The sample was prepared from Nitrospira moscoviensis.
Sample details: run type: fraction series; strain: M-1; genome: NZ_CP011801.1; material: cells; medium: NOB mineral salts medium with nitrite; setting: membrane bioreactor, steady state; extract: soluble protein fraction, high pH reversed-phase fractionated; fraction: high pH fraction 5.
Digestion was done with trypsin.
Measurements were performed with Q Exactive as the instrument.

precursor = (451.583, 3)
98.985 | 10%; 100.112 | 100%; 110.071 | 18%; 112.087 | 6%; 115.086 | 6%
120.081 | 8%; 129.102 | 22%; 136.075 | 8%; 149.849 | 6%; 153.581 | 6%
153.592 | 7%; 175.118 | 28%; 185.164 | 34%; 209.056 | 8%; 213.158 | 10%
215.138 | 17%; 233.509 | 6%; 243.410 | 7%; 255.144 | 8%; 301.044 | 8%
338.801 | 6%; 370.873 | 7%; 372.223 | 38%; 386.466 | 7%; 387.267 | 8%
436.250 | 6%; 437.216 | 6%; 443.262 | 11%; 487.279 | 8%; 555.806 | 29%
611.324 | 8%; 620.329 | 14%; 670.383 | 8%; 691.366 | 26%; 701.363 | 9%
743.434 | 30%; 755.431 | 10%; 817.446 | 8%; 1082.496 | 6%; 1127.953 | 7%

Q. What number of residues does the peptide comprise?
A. 11 residues.

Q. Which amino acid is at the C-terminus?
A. Residue: arginine (R).

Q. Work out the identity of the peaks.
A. 175.118 (y1), 387.267 (y3), 670.383 (y6), 817.446 (y7), 487.279 (y8++), 555.806 (y9++), 370.873 (y9+++), 620.329 (y10++), 611.324 (y10-H2O++), 215.138 (a2), 110.071 (imm(H)), 112.087 (imm(R-NH3)), 120.081 (imm(F))

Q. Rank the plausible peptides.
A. IEHRFPGELVR
Estimated confidence: 0.99